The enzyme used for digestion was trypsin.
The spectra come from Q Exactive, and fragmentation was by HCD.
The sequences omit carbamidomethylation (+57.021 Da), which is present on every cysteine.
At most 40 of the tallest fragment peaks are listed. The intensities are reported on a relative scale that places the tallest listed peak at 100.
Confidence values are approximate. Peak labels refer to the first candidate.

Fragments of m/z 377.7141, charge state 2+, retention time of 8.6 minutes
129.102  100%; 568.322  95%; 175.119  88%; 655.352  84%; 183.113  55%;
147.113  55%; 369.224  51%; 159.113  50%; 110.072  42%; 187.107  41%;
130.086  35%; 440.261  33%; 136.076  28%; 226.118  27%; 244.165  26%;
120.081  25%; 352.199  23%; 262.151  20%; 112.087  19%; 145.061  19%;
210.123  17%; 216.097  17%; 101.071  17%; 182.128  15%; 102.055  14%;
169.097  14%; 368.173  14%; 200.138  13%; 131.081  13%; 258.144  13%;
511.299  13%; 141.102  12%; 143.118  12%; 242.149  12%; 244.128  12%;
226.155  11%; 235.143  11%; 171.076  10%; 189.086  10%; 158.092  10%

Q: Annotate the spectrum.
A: [(175.119, "y1"), (369.224, "y3"), (440.261, "y4"), (511.299, "y5"), (568.322, "y6"), (655.352, "y7"), (187.107, "b2"), (244.128, "b3"), (158.092, "y1-NH3"), (352.199, "y3-NH3"), (169.097, "b2-H2O"), (226.118, "b3-H2O"), (159.113, "a2"), (145.061, "int. SG"), (216.097, "int. SGA"), (112.087, "immonium R-NH3")]

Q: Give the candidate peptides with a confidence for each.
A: VSGAAPPR 0.99

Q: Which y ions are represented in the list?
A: y1, y3, y4, y5, y6 and y7.

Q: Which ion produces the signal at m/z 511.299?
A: At m/z 511.299: y5, corresponding to the last 5 residues (AAPPR), charge 1+.